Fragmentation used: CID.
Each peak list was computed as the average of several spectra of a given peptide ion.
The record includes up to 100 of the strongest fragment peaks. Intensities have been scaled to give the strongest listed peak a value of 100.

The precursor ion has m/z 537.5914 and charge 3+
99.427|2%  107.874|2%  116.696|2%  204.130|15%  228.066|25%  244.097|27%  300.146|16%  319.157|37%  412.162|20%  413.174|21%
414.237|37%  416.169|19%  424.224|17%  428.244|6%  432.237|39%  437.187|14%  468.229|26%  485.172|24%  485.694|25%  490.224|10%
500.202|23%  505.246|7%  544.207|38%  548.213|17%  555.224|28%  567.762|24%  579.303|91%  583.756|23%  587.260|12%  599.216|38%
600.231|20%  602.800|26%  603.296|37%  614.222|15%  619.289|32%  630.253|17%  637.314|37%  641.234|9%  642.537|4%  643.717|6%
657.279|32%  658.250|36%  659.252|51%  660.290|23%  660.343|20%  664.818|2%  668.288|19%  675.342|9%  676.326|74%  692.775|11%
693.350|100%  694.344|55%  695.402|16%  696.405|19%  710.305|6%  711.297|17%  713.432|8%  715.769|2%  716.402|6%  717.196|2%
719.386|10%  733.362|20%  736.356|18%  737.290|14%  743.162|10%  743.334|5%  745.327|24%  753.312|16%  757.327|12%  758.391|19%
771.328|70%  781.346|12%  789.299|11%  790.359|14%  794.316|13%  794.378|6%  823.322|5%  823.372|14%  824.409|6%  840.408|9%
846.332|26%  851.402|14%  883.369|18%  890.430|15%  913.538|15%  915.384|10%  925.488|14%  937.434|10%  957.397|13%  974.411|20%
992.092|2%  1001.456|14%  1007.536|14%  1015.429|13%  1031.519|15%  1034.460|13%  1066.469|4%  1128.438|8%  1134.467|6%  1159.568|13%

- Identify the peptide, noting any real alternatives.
  NEYHNLFNFIN(+0.98)GK - very strong, 99%

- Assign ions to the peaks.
  y6 = 693.350, y5 = 579.303, y6-NH3 = 676.326, b6 = 771.328, y6 isotope = 694.344, y4 = 432.237, b4 = 544.207, y3 = 319.157, y10++ isotope = 603.296, b5 = 658.250, y10++ = 602.800, a5 = 630.253, b6-H2O = 753.312, y2 = 204.130, y7-NH3 = 823.372, b8-NH3 = 1015.429, internal-NFIN(+0.98) = 490.224, b5-NH3 = 641.234, y7 = 840.408, a6 = 743.334

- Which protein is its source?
  FACT complex subunit SSRP1 (SSRP1, Q9LEF5), residues 423 to 435.

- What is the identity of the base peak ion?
  The signal at m/z 693.350 is annotated y6: the last 6 residues (NFINGK), charge 1+.